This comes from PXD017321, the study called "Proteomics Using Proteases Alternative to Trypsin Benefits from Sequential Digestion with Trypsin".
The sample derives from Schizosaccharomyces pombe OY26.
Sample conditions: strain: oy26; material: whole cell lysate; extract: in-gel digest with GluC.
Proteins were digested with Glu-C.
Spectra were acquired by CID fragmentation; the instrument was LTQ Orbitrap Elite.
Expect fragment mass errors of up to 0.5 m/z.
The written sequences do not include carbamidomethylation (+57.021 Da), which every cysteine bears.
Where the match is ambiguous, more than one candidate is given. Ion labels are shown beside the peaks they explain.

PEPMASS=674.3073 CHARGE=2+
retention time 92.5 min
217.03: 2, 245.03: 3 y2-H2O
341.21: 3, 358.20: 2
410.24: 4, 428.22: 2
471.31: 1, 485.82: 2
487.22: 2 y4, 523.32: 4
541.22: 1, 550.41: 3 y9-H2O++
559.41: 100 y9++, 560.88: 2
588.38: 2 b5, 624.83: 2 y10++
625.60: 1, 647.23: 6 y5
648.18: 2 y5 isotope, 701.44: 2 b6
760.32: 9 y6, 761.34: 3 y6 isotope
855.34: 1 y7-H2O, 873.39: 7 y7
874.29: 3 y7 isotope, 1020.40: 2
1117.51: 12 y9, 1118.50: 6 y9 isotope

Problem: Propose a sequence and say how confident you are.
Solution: VMPFILCSHDE (prob. 99%)